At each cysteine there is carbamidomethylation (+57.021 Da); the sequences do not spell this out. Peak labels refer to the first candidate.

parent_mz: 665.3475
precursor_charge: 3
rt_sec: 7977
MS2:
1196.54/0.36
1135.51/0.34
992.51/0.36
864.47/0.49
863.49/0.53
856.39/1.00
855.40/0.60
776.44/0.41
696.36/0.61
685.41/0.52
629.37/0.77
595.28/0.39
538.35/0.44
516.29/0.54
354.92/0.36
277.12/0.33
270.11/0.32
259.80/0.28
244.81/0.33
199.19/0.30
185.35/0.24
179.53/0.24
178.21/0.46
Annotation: b7 856.39; b6 696.36; y5 685.41; y4 538.35; b11 1196.54; internal PGD 270.11
Proposed peptide: [-17.0265]-QLVRTDCPGDALFHLLR
Conf.: probable
Elemental formula: C88H140N26O25S
Error: +0.2 ppm
Backbone bonds with an ion: 5 of 16
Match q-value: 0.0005
Observed mass: 1993.021 Da
Residues the ladder does not order: Q1-D6, P8-A11, H14-R17
Looks chimeric with: THNLEPYFESFINNLR [z=3] - b5 595.28; y5 629.37; y6 776.44; b7 855.40; y8 992.51

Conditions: Sample from Macaca mulatta. Sample conditions: material: depleted plasma; health: cortical injury of primary motor cortex; time: 14 days after injury (before second infusion). The enzyme used for digestion was trypsin. Run on Orbitrap Fusion Lumos, fragmented with HCD.